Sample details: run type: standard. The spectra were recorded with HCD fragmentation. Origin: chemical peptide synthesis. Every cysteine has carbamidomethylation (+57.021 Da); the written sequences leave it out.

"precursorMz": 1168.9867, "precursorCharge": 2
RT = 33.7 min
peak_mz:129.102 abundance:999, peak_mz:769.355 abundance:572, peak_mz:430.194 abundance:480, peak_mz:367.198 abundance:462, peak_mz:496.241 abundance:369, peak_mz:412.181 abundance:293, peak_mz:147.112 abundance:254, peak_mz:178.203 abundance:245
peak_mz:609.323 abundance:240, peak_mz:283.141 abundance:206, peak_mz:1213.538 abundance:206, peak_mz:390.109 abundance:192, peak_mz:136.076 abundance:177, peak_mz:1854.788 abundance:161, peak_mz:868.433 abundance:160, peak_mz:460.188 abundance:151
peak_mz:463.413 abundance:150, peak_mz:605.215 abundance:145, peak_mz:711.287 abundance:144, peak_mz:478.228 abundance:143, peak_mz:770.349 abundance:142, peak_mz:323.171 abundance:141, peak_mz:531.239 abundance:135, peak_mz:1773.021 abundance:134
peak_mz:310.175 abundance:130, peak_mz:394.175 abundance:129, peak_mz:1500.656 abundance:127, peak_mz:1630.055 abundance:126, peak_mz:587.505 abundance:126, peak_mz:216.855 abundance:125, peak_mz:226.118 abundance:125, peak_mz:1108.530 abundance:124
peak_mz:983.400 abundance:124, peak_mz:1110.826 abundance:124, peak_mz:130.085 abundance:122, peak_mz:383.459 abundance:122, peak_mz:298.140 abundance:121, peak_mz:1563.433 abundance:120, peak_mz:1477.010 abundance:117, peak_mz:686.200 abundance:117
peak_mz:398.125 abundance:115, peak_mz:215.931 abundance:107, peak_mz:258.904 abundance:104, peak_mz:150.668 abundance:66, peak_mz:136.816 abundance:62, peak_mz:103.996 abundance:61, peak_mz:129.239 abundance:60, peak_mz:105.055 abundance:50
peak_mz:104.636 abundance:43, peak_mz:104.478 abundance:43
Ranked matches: {"GDKETESDFDNCAVCIEGYK": "confident, 99%"}
Mods: only the fixed ones | Mass error: +0.7 ppm | Explained intensity: 59% | Cleavages seen: 10 of 19 | Measured neutral mass: 2335.959 Da
Peak labels: [(147.112, "y1"), (310.175, "y2"), (367.198, "y3"), (496.241, "y4"), (609.323, "y5"), (769.355, "y6"), (868.433, "y7"), (1213.538, "y10"), (430.194, "b4"), (531.239, "b5"), (129.102, "y1-H2O"), (130.085, "y1-NH3"), (478.228, "y4-H2O"), (283.141, "b3-H2O"), (412.181, "b4-H2O"), (390.109, "int. DNC"), (460.188, "int. CIEG"), (136.076, "Y immonium")]